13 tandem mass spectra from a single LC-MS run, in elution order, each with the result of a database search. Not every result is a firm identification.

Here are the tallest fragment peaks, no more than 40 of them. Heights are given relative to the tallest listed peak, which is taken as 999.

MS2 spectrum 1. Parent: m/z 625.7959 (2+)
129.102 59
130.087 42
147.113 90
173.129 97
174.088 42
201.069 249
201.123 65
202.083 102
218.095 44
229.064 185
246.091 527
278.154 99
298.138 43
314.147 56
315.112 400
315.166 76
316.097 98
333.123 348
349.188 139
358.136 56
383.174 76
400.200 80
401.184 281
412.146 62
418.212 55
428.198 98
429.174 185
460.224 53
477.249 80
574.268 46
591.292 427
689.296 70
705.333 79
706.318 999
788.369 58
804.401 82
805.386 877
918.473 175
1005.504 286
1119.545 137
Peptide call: MNSLVN[Deamidated]NQAMK
How sure: 90%
Competing matches: MNSLVNN[Deamidated]QAMK, 5%
Same sequence; the site is what is uncertain.
Matched intensity: 85%
Peak identities under the best match: y1-H2O (129.102); y1-NH3 (130.087); y1 (147.113); int. SL-CO (173.129); int. NS-CO (174.088); int. SL (201.123); int. NS (202.083); a2 (218.095); b2-NH3 (229.064); b2 (246.091); y2 (278.154); int. NQA (314.147); b3-H2O (315.112); int. NSL (315.166); b3-NH3 (316.097); b3 (333.123); y3 (349.188); int. N[Deamidated]NQ (358.136); b4-H2O (428.198); int. N[Deamidated]NQA (429.174); y4-NH3 (460.224); y4 (477.249); y5-NH3 (574.268); y5 (591.292); y6-NH3 (689.296); y6 (706.318); y7 (805.386); y8 (918.473); y9 (1005.504); y10 (1119.545)

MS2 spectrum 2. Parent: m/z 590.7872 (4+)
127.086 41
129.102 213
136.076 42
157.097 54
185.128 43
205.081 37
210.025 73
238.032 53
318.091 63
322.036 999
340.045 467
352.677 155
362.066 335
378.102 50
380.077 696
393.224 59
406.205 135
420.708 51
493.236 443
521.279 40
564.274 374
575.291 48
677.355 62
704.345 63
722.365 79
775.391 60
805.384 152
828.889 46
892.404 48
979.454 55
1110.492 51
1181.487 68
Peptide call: [Carbamyl]-RIDFTESSSDKSSSILASGSSR
How sure: 35%
Competing matches: anything else, 65%
Peak identities: y4 (406.205); y5 (493.236); y6 (564.274); b4 (575.291); y7 (677.355); b6 (805.384); b7 (892.404); b8 (979.454); b10 (1181.487)

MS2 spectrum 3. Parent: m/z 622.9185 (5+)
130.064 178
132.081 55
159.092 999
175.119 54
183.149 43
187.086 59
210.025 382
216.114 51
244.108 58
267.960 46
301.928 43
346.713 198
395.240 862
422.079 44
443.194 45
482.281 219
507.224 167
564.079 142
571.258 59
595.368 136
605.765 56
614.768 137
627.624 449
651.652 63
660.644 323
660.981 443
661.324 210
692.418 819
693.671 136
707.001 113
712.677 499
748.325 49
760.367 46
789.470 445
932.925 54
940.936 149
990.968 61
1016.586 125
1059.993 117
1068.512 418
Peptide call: [Carbamyl]-RSAESSSHQGASPPRSSQVVGWPPIGLHR
How sure: 65%
Competing matches: anything else, 35%
Peak identities: immonium W (159.092); y1 (175.119); int. GW-CO (216.114); int. GW (244.108); y6++ (346.713); y7++ (395.240); b8++ (443.194); y4 (482.281); b9++ (507.224); b11++ (571.258); y5 (595.368); b12-H2O++ (605.765); b12++ (614.768); b18+++ (627.624); b19+++ (660.644); b19+++ isotope (660.981); y6 (692.418); b20+++ (693.671); b21+++ (712.677); b7 (748.325); y7 (789.470); b18++ (940.936); b21-NH3++ (1059.993); b21++ (1068.512)

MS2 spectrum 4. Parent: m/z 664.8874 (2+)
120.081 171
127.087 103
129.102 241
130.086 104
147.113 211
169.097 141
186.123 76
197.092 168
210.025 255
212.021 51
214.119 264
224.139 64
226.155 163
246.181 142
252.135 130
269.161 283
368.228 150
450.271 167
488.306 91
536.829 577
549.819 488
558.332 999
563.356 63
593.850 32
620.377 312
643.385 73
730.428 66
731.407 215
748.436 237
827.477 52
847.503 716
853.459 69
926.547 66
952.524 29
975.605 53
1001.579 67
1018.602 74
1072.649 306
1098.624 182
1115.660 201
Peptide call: VNPK[Carbamyl]VQGLGFVK
How sure: 90%
Competing matches: none
Matched intensity: 70%
Peak identities: immonium F (120.081); y1-H2O (129.102); y1-NH3 (130.086); y1 (147.113); a2 (186.123); b2-NH3 (197.092); b2 (214.119); y2 (246.181); int. PK[Carbamyl] (269.161); int. PK[Carbamyl]V (368.228); y4 (450.271); y10-NH3++ (549.819); y10++ (558.332); y5 (563.356); y6 (620.377); y7-NH3 (731.407); y7 (748.436); y8 (847.503); y9-NH3 (1001.579); y9 (1018.602); y10-NH3 (1098.624); y10 (1115.660)

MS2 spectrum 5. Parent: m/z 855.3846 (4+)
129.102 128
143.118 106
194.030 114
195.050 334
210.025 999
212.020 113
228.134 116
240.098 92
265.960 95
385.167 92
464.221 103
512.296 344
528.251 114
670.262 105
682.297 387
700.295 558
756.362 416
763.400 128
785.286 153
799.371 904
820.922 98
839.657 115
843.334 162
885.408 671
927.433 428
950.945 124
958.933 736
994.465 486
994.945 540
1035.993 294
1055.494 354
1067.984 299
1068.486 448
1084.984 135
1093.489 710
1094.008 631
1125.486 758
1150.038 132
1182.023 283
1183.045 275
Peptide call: GFHGDSVVQQIDM[Oxidation]AFGNSNRQEIDEDLHSR isolated at M+1
How sure: 80%
Competing matches: GFHGDSVVQQ[Deamidated]IDM[Oxidation]AFGNSNRQEIDEDLHSR, 10%
The extra dalton could be deamidation or an isotope peak.
Peak identities under the best match: int. VQ (228.134); b9++ (464.221); y4 (512.296); b10++ (528.251); b7-H2O (682.297); b7 (700.295); y6 (756.362); b8 (799.371); y15++ (885.408); b9 (927.433); y16++ (958.933); y17++ (994.465); b10 (1055.494); y18++ (1067.984); y18++ isotope (1068.486); y19-CH4SO++ (1093.489); y19++ (1125.486); y20-CH4SO++ (1150.038); y20++ (1182.023)

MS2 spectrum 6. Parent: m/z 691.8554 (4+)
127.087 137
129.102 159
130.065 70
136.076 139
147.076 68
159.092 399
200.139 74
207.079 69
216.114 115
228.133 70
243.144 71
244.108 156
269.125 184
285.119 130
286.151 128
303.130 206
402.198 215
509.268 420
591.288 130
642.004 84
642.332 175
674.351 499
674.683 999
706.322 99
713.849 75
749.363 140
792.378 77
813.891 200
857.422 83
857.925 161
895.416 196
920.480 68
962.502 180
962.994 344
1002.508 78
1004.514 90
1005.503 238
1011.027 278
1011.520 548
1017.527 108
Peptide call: SSQVVGWPPIGLHRMNSLVN[Deamidated]NQAMK
How sure: 75%
Competing matches: SSQVVGWPPIGLHRMNSLVNN[Deamidated]QAMK, 10%; anything else, 15%
Same sequence; the site is what is uncertain.
Peak identities under the best match: y1-H2O (129.102); a2 (147.076); immonium W (159.092); b3-H2O (285.119); b3 (303.130); b4 (402.198); y5 (591.288); y17+++ (642.004); y18+++ (674.351); y18+++ isotope (674.683); y6 (706.322); y15++ (857.422); y15++ isotope (857.925); b9-H2O (920.480); y17++ (962.502); y18-NH3++ (1002.508); y9 (1005.503); y18++ (1011.027); y18++ isotope (1011.520)

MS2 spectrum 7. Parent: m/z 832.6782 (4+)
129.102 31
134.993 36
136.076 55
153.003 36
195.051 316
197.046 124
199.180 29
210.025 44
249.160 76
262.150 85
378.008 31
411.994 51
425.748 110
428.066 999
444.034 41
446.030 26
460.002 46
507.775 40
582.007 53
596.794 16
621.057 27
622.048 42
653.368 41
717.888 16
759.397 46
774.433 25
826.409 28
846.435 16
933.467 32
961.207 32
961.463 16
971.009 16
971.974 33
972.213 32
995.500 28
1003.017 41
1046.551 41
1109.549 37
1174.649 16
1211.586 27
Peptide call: IITHPNFN[Deamidated]GNTLDNDIM[Oxidation]LIKLSSPATLN[Deamidated]SR
How sure: 65%
Competing matches: IITHPN[Deamidated]FNGNTLDNDIM[Oxidation]LIKLSSPATLN[Deamidated]SR, 10%; anything else, 25%
Same sequence; the site is what is uncertain.
Peak identities under the best match: a2 (199.180); y2 (262.150); b11-H2O++ (596.794); y7 (759.397); y14++ (774.433); y8 (846.435); y9 (933.467); b9 (995.500); y18++ (1003.017); y10 (1046.551); b10 (1109.549); y11 (1174.649)

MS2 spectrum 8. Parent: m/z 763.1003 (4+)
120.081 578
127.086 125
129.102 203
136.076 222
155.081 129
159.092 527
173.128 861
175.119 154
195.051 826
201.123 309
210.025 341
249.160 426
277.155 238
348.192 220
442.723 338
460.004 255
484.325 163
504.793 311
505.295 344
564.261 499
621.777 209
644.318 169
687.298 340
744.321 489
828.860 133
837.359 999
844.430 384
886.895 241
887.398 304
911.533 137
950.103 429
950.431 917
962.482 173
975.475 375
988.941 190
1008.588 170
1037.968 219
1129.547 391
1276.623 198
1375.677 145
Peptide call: TVAGPRFDMPGFVWNMDQDSTMRFSR isolated at M+1
How sure: 99%
Competing matches: none
Matched intensity: 67%
Peak identities: immonium F (120.081); int. GP-CO (127.086); int. GP (155.081); immonium W (159.092); a2 (173.128); y1 (175.119); b2 (201.123); y7++ (442.723); y9++ (564.261); y10++ (621.777); y11++ (687.298); y12++ (744.321); y13++ (837.359); b8 (844.430); y14++ (886.895); y14++ isotope (887.398); y24+++ (950.103); y24+++ isotope (950.431); b9 (975.475); y16++ (988.941); b11 (1129.547); b12 (1276.623); b13 (1375.677)

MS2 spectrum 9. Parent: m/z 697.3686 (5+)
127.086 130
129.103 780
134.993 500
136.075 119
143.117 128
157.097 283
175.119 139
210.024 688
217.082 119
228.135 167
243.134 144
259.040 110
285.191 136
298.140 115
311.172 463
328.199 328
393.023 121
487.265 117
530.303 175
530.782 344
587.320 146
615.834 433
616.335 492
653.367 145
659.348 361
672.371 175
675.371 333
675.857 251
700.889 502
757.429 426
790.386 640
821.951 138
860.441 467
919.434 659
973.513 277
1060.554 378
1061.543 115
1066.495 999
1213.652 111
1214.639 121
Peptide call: GVSELEVGKSNLPAESELELGLGLSLGGGAWKER isolated at M+1
How sure: 85%
Competing matches: anything else, 15%
Matched intensity: 49%
Peak identities: a2 (129.103); b2 (157.097); y1 (175.119); int. SE (217.082); int. NL (228.135); int. EL (243.134); int. VGK (285.191); int. PAE (298.140); y9++ (487.265); y10++ (530.782); y11++ (587.320); y12++ (615.834); y12++ isotope (616.335); y13++ (672.371); y14++ (700.889); y15++ (757.429); y16++ (821.951); y8 (860.441); y9 (973.513); y10 (1060.554); b21-NH3++ (1061.543); b12 (1213.652)

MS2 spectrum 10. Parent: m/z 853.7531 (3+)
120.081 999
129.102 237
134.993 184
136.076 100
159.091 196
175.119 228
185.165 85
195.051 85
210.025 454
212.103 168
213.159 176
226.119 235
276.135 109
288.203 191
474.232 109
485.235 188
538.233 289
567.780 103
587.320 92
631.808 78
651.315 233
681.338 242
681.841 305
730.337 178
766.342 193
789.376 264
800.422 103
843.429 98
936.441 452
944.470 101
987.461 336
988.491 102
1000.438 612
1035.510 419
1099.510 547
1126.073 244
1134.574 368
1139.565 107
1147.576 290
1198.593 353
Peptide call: [Carbamyl]-SLNKEDLSGFQVVVFSDISM[Oxidation]ER
How sure: 85%
Competing matches: anything else, 15%
Matched intensity: 68%
Peak identities: immonium F (120.081); y1 (175.119); b2-H2O (226.119); int. FQ (276.135); y4-CH4SO (474.232); b9-H2O++ (485.235); y4 (538.233); b10++ (567.780); y5-CH4SO (587.320); b11++ (631.808); y5 (651.315); b12++ (681.338); b12++ isotope (681.841); b6 (730.337); y6 (766.342); y7-CH4SO (789.376); b7 (843.429); y8-CH4SO (936.441); b9 (987.461); y8 (1000.438); y9-CH4SO (1035.510); y9 (1099.510); y10 (1198.593)

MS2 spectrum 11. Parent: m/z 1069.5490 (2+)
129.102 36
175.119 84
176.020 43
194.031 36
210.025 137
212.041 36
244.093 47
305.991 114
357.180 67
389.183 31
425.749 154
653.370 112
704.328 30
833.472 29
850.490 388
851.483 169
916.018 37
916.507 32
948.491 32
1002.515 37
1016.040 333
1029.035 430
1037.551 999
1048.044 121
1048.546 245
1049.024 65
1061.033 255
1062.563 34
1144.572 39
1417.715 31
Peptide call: [Carbamyl]-AEISM[Oxidation]LEGAVLDIRYGVSR
How sure: 35%
Competing matches: anything else, 65%
Peak identities: y1 (175.119); b2 (244.093); b3 (357.180); y12++ (653.370); b6 (704.328); y7 (850.490); y8-NH3 (948.491); precursor-CH4SO++ (1037.551); precursor-NH3++ (1061.033)

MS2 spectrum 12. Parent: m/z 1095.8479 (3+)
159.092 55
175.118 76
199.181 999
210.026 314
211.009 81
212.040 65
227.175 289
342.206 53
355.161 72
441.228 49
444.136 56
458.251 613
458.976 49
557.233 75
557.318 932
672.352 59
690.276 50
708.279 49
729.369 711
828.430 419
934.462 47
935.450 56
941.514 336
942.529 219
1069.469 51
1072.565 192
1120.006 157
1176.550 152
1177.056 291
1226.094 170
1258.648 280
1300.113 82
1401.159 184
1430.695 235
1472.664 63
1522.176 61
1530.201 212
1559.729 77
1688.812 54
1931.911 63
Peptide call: no reliable match

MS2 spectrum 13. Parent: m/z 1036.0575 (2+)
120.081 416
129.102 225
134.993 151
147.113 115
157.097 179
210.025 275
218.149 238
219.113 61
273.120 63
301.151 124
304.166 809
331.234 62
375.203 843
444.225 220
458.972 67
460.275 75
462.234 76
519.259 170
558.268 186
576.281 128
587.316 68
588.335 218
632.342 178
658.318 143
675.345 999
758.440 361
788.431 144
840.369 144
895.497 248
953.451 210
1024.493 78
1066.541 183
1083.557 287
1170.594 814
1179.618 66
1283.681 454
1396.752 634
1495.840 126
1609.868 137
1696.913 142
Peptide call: [Carbamyl]-LFASNVLISGMHGLGAEIAK
How sure: 90%
Competing matches: none
Matched intensity: 86%
Peak identities: immonium F (120.081); a1 (129.102); y1 (147.113); b1 (157.097); y2 (218.149); int. FA (219.113); int. ASN (273.120); int. SNV (301.151); b2 (304.166); y3 (331.234); b3 (375.203); b4-H2O (444.225); y4 (460.275); b4 (462.234); b5-H2O (558.268); b5 (576.281); y6 (588.335); b6-NH3 (658.318); b6 (675.345); y8 (758.440); b7 (788.431); y9 (895.497); y11-NH3 (1066.541); y11 (1083.557); y12 (1170.594); y13 (1283.681); y14 (1396.752); y15 (1495.840); y16 (1609.868); y17 (1696.913)

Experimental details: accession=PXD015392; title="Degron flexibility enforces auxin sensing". Source species: Arabidopsis thaliana. In vitro reconstitution of auxin-triggered, SCF-TIR1-dependent ubiquitylation of the Arabidopsis AUX/IAA proteins IAA7 and IAA12, analysed by LC-MS to map ubiquitylated lysines. Related experiments use DSBU crosslinking mass spectrometry of TIR1-AUX/IAA complexes with and without auxin. Protease: trypsin. Tandem mass spectra were obtained on Q Exactive Plus.